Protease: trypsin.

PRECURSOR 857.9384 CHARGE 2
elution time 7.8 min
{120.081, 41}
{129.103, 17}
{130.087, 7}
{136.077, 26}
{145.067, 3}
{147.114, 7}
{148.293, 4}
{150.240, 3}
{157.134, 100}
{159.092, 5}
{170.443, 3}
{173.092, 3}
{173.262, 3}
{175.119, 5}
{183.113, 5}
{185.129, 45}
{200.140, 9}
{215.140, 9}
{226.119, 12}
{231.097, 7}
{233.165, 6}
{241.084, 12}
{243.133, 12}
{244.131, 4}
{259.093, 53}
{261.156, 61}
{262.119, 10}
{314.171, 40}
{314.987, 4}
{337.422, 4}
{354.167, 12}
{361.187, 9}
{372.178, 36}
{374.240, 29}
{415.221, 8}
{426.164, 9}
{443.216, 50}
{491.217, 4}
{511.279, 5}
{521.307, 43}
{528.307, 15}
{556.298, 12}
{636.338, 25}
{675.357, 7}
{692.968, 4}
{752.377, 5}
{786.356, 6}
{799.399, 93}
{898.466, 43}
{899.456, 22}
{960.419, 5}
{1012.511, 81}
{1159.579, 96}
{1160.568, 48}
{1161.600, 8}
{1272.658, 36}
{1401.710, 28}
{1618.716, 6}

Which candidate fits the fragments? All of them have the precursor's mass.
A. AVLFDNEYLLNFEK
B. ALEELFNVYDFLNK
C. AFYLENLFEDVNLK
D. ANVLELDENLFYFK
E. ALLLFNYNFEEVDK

(B)
Matching the b and y ions to the spectrum gives 1 for A, 15 for B, 2 for C, 1 for D and 2 for E.

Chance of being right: 99%
Annotation: y1+ at 147.114; y2+ at 261.156; y3+ at 374.240; y4+ at 521.307; y5+ at 636.338; y6+ at 799.399; y7+ at 898.466; y8+ at 1012.511; y9+ at 1159.579; y10+ at 1272.658; y11+ at 1401.710; b2+ at 185.129; b3+ at 314.171; b4+ at 443.216; b5+ at 556.298; y1-H2O+ at 129.103; y1-NH3+ at 130.087; y2-NH3+ at 244.131; b8-NH3+ at 899.456; a2+ at 157.134; a4+ at 415.221; a5+ at 528.307; internal-LE-CO at 215.140; internal-EE-CO at 231.097; internal-EE-H2O at 241.084; internal-LE at 243.133; internal-EE at 259.093; internal-FN at 262.119; internal-LEE-H2O at 354.167; internal-FNV at 361.187; internal-LEE at 372.178; internal-YDF at 426.164; immonium F at 120.081; immonium Y at 136.077